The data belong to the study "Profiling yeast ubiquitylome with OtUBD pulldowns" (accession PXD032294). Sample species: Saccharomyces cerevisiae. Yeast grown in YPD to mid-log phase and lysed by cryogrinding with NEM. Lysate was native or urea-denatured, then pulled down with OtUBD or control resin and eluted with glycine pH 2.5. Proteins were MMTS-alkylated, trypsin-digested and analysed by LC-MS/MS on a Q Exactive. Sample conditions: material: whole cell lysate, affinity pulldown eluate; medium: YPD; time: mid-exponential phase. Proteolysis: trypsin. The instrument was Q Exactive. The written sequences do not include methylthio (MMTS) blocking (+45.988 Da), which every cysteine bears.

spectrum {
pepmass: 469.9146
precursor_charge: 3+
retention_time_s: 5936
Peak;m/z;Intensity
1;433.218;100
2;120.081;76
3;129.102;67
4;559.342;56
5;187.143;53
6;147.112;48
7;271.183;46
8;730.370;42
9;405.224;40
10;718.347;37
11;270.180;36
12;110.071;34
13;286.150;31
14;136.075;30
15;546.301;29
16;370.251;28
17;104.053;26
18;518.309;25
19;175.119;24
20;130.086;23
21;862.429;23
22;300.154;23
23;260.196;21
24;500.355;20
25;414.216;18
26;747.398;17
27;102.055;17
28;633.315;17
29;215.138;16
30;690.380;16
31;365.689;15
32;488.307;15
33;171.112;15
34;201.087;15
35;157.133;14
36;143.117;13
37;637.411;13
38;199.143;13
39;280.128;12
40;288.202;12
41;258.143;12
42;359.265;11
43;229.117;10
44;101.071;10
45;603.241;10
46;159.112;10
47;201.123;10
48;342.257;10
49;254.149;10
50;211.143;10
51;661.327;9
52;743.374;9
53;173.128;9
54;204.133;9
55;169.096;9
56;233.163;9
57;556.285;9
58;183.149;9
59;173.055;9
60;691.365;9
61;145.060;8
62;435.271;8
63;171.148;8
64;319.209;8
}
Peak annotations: 102.055 (imm E); 104.053 (imm M); 120.081 (imm F); 129.102 (y1-18); 130.086 (y1-17); 145.060 (internal-N[+0.9840]G-28); 147.112 (y1); 173.055 (internal-N[+0.9840]G); 201.087 (internal-AE); 201.123 (internal-IN[+0.9840]-28); 229.117 (internal-IN[+0.9840]); 260.196 (y2); 286.150 (b2); 300.154 (internal-AEV); 359.265 (y3); 365.689 (y7-17^2); 405.224 (a3); 433.218 (b3); 488.307 (y4); 518.309 (a4); 546.301 (b4); 559.342 (y5); 661.327 (b5); 690.380 (y6); 718.347 (b6); 730.370 (y7-17); 747.398 (y7); 862.429 (y8)
Candidates: {"REFIN[+0.9840]GMAEVIK": "99%"}
Matched intensity: 59%
Cleavages seen: 10 of 11
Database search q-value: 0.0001
Taxon: Saccharomyces cerevisiae
Observed mass: 1406.722 Da